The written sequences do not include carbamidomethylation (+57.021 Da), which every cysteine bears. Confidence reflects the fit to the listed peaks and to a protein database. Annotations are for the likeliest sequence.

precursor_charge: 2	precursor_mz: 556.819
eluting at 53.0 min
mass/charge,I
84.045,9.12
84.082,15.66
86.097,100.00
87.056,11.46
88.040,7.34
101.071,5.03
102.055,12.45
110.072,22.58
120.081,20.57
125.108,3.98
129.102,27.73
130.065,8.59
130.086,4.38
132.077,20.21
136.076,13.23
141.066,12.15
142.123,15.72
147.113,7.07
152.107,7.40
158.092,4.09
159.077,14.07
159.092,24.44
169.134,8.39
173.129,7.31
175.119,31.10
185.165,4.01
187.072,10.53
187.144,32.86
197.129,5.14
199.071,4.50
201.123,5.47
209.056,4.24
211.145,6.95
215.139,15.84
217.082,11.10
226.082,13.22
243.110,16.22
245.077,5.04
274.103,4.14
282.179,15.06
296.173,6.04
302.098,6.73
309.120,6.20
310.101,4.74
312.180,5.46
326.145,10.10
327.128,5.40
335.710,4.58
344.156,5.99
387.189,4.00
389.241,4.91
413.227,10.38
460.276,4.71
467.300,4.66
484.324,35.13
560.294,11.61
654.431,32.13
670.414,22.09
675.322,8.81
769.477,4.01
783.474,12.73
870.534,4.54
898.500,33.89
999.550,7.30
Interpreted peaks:
- 147.113: y1
- 389.241: y3
- 460.276: y4
- 670.414: y6
- 335.710: y6²⁺
- 769.477: y7
- 870.534: y8
- 243.110: b2
- 344.156: b3
- 129.102: y1-H2O
- 130.086: y1-NH3
- 226.082: b2-NH3
- 326.145: b3-H2O
- 327.128: b3-NH3
- 87.056: a1
- 282.179: int. PLA
- 84.045: imm(E-H2O)
- 84.082: imm(K-NH3)
- 86.097: imm(L/I)
- 101.071: imm(Q)
- 102.055: imm(E)
Interpretation: NQTVPLALEK
Conf.: 99%
Mods: none
Formula: C49H85N13O16
Calculated monoisotopic mass: 1111.6237 Da
Bond coverage: 6 of 9
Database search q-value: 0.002
Precursor neutral mass: 1111.623 Da
Cleavage: one end was not made by the enzyme

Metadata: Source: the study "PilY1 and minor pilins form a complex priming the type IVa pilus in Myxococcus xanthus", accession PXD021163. Organism of origin: Myxococcus xanthus DK 1622. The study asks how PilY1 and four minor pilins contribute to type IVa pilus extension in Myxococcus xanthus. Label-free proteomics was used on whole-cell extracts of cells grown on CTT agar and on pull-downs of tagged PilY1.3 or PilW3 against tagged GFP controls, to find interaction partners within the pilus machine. The digest was prepared with trypsin. Run on Q Exactive.